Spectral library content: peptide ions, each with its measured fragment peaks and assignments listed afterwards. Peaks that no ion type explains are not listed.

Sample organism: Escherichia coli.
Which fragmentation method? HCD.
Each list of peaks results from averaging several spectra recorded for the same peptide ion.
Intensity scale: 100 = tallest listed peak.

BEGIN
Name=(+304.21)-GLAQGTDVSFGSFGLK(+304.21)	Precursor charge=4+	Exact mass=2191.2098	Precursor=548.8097
| m/e | height | label |
| :--- | :--- | :--- |
| 101.072 | 17 | immonium Q |
| 131.082 | 3 | int. GT-CO |
| 141.067 | 8 | int. GT-H2O |
| 143.119 | 15 | int. GL-CO |
| 145.062 | 4 | int. GS |
| 159.078 | 3 | int. GT |
| 171.114 | 3 | int. GL |
| 177.104 | 4 | int. FG-CO |
| 186.089 | 3 | int. QG |
| 187.109 | 12 | int. VS |
| 200.105 | 7 | int. AQ |
| 205.099 | 11 | int. FG |
| 207.115 | 28 | int. SF-CO |
| 215.104 | 2 | int. DV |
| 217.083 | 4 | int. TD |
| 235.110 | 13 | int. SF |
| 274.120 | 8 | int. SFG-H2O |
| 282.705 | 5 | y2++ |
| 284.127 | 4 | int. DVS-H2O |
| 292.132 | 11 | int. SFG |
| 302.137 | 3 | int. DVS |
| 305.212 | 14 | tag ion |
| 349.153 | 2 | int. GSFG |
| 362.234 | 47 | b1 |
| 402.165 | 3 | int. QGTD |
| 447.325 | 20 | a2 |
| 451.319 | 100 | y1 |
| 475.320 | 65 | b2 |
| 518.362 | 5 | a3 |
| 546.358 | 38 | b3 |
| 564.404 | 15 | y2 |
| 621.427 | 35 | y3 |
| 674.418 | 18 | b4 |
| 731.439 | 7 | b5 |
| 768.497 | 6 | y4 |
| 832.487 | 4 | b6 |
| 855.529 | 2 | y5 |
| 912.554 | 6 | y6 |
| 929.505 | 4 | b7-H2O |
| 947.514 | 19 | b7 |
| 1046.583 | 4 | b8 |
| 1115.607 | 8 | b9-H2O |
| 1133.612 | 4 | b9 |
END
Est. probability: 99%

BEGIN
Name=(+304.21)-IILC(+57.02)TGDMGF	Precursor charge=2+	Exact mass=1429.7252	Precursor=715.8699
| m/e | height | label |
| :--- | :--- | :--- |
| 104.054 | 57 | immonium M |
| 133.044 | 19 | immonium C(cam) |
| 166.088 | 47 | y1 |
| 223.109 | 33 | y2 |
| 274.102 | 13 | int. TGD |
| 305.212 | 24 | tag ion |
| 390.301 | 14 | a1 |
| 418.297 | 100 | b1 |
| 434.137 | 15 | int. C(+57.02)TGD |
| 503.388 | 5 | a2 |
| 531.382 | 67 | b2 |
| 644.467 | 38 | b3 |
| 804.498 | 8 | b4 |
| 1077.597 | 37 | b7 |
END
Est. probability: 99%

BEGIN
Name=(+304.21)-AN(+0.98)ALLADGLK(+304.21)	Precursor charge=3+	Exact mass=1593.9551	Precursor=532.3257
| m/e | height | label |
| :--- | :--- | :--- |
| 244.093 | 7 | int. ADG |
| 300.156 | 6 | int. N(+0.98)AL |
| 305.211 | 21 | tag ion |
| 376.248 | 25 | b1 |
| 451.317 | 100 | y1 |
| 534.317 | 6 | a3 |
| 562.313 | 81 | b3 |
| 564.401 | 11 | y2 |
| 621.424 | 19 | y3 |
| 647.405 | 11 | a4 |
| 675.399 | 87 | b4 |
| 718.437 | 2 | y4-H2O |
| 736.452 | 15 | y4 |
| 789.482 | 9 | y5-H2O |
| 807.490 | 11 | y5 |
| 1031.570 | 5 | b8 |
END
Est. probability: 99%

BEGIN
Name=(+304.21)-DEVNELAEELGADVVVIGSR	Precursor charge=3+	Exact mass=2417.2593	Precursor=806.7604
| m/e | height | label |
| :--- | :--- | :--- |
| 101.072 | 7 | int. GA-CO |
| 102.056 | 61 | immonium E |
| 129.067 | 6 | int. GA |
| 157.135 | 4 | int. LA-CO |
| 158.094 | 8 | y1-NH3 |
| 171.114 | 8 | int. LG |
| 173.093 | 12 | int. AE-CO |
| 175.120 | 27 | y1 |
| 185.130 | 8 | int. LA |
| 187.109 | 5 | int. DV-CO |
| 199.146 | 6 | int. VV |
| 201.089 | 43 | int. AE |
| 201.125 | 5 | int. EV-CO |
| 215.105 | 5 | int. DV |
| 215.141 | 9 | int. EL-CO |
| 225.125 | 7 | int. EL-H2O |
| 226.084 | 8 | int. NE-H2O |
| 229.120 | 7 | int. EV |
| 231.099 | 6 | int. EE-CO |
| 241.084 | 14 | int. EE-H2O |
| 243.136 | 7 | int. EL |
| 244.095 | 30 | int. NE |
| 259.095 | 33 | int. EE |
| 262.153 | 9 | y2 |
| 302.148 | 8 | y3-NH3 |
| 305.212 | 11 | tag ion |
| 314.174 | 10 | int. ELA |
| 319.175 | 31 | y3 |
| 330.132 | 13 | int. AEE |
| 343.164 | 11 | int. EVN |
| 357.180 | 10 | int. NEL |
| 415.233 | 7 | y4-NH3 |
| 420.240 | 23 | b1 |
| 432.262 | 22 | y4 |
| 531.328 | 24 | y5 |
| 549.284 | 27 | b2 |
| 620.362 | 5 | a3 |
| 630.402 | 29 | y6 |
| 648.354 | 36 | b3 |
| 729.468 | 32 | y7 |
| 762.397 | 32 | b4 |
| 844.497 | 29 | y8 |
| 863.448 | 8 | a5 |
| 891.441 | 100 | b5 |
| 915.535 | 23 | y9 |
| 972.556 | 96 | y10 |
| 976.533 | 5 | a6 |
| 1004.526 | 46 | b6 |
| 1075.564 | 30 | b7 |
| 1085.641 | 23 | y11 |
| 1204.609 | 16 | b8 |
| 1214.686 | 9 | y12 |
| 1333.652 | 18 | b9 |
| 1343.733 | 7 | y13 |
| 1414.772 | 6 | y14 |
END
Est. probability: 99%